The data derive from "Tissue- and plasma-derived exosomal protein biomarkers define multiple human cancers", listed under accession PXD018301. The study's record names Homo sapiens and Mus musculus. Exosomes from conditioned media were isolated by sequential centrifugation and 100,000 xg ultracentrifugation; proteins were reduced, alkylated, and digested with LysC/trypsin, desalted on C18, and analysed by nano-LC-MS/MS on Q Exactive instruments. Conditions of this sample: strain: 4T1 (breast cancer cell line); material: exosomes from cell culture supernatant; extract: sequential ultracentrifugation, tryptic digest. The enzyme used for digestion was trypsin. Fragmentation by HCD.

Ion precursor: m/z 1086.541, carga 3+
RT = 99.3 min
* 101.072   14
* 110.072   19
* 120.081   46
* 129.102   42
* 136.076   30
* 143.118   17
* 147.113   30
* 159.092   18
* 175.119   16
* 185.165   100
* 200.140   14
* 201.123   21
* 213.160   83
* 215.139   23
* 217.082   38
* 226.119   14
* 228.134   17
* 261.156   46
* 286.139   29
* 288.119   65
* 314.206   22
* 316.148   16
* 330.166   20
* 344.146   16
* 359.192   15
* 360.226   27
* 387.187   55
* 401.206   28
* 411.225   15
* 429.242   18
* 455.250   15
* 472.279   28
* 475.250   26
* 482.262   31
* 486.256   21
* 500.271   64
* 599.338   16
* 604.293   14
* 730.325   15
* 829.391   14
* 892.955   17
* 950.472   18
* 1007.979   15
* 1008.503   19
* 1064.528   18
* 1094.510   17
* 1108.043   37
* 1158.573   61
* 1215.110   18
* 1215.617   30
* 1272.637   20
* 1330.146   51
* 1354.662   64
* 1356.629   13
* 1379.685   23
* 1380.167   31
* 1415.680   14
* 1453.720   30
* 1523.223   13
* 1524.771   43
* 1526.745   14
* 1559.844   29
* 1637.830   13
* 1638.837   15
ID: VLTDAVDDITSIDDFLAVSENH(+57.02)ILEDVNK
Estimated confidence: 0.50
Alternative assignments: VLTDAVDDITSIDDFLAVSE(+57.02)NHILEDVNK, probability 0.20; something else, probability 0.30
The peaks do not settle the modification site.
Measured neutral mass: 3256.601 Da
Peak identities for the leading candidate: 110.07 is H immonium; 120.08 is F immonium; 129.10 is y1-H2O; 147.11 is y1; 185.17 is a2; 201.12 is internal SI; 213.16 is b2; 215.14 is internal LT; 217.08 is internal TD; 261.16 is y2; 286.14 is internal DAV; 288.12 is internal TDA; 314.21 is b3; 316.15 is internal SID; 330.17 is internal LTD; 344.15 is internal DDI; 359.19 is y6(2+); 360.23 is y3; 387.19 is internal TDAV; 411.23 is b4-H2O; 429.24 is b4; 472.28 is a5; 475.25 is y4; 482.26 is b5-H2O; 500.27 is b5; 599.34 is b6; 604.29 is y5; 829.39 is b8; 892.96 is y15(2+); 950.47 is y16(2+); 1007.98 is y17(2+); 1064.53 is y18(2+); 1108.04 is y19(2+); 1158.57 is y20(2+); 1215.11 is y21(2+); 1215.62 is y21(2+) M+1; 1272.64 is y22(2+); 1330.15 is y23(2+); 1354.66 is y11; 1379.69 is y24(2+); 1453.72 is y12; 1523.22 is y27(2+); 1524.77 is y13; 1637.83 is y14; 1638.84 is y14 M+1